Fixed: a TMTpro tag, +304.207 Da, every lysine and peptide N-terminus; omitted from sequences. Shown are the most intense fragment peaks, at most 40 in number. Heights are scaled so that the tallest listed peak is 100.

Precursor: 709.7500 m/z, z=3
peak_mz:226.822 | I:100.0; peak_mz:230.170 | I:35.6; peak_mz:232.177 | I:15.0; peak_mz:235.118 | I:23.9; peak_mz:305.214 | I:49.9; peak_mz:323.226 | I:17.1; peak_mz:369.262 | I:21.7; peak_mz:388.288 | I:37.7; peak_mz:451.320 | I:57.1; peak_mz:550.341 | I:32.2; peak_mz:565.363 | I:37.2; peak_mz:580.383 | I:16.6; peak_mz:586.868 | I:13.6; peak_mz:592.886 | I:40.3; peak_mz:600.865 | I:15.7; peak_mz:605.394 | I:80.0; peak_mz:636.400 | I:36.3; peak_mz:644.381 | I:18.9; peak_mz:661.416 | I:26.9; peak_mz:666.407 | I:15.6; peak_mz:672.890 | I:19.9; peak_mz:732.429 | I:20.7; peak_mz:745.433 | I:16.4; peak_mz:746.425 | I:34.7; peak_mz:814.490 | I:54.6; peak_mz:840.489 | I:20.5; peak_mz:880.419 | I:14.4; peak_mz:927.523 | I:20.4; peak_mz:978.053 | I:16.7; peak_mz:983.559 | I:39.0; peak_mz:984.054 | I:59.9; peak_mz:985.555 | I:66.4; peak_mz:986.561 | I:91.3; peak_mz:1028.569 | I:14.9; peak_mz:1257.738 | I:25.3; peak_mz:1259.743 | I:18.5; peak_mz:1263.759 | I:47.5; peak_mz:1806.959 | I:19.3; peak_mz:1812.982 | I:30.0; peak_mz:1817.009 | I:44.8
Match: KFTNTSGFANK, probability 99%
PTMs: only the fixed ones | Formula: C78[13C]21H158N18[15N]6O26 | Calculated mass: 2126.2306 Da | Error: -1.1 ppm | Bond coverage: 8 of 10 | Neutral mass: 2126.228 Da | Peptide ends: one end was not made by the enzyme | Order not fixed by the main ion series: F2-N4
Marked peaks: 305.214 = intact tag, 369.262 = b1^2+, 451.320 = y1, 550.341 = b4^2+, 565.363 = y2, 600.865 = b5^2+, 636.400 = y3, 644.381 = b6^2+, 672.890 = b7^2+, 746.425 = b8^2+, 840.489 = y5, 927.523 = y6, 1028.569 = y7

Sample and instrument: The proteins had been digested by trypsin. Spectra from Orbitrap Fusion Lumos.